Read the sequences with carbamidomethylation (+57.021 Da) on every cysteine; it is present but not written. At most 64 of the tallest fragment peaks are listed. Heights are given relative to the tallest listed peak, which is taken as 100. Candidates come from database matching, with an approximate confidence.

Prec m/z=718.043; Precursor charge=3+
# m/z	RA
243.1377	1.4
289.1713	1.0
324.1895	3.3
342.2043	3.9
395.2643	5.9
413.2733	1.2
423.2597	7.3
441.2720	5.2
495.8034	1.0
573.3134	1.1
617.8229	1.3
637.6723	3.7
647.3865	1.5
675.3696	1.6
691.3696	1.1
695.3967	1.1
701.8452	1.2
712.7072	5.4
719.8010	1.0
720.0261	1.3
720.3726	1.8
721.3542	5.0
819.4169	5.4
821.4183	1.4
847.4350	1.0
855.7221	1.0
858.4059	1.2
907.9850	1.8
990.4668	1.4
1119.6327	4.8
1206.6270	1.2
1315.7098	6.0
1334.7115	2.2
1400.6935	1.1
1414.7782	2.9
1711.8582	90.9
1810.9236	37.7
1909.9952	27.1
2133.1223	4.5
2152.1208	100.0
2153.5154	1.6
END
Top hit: ELVVPK(+86.04)HVMDVVDEELSK (40%)
What each peak is:
ion	m/z
y7	819.4169
y12	1400.6935
y14 +PK(+86.04)	1711.8582
y15 +V	1810.9236
y16 +V	1909.9952
b2 +EL	243.1377
b3 +V	342.2043
b4 +V	441.2720
b9	1119.6327
b10²⁺ +D	617.8229
y14-H2O²⁺	847.4350
b3-H2O	324.1895
b4-H2O	423.2597
b11-H2O	1315.7098
b12-H2O	1414.7782
prec	2152.1208

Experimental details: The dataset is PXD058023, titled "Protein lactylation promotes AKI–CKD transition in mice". Taxon: Mus musculus. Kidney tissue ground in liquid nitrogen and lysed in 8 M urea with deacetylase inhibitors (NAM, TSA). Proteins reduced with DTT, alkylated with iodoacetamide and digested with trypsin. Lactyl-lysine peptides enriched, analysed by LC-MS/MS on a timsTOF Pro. The sample: material: kidney. The digestion used trypsin. For these measurements the instrument was timsTOF Pro. The software merged each recognised isotope cluster into one peak at charge 1.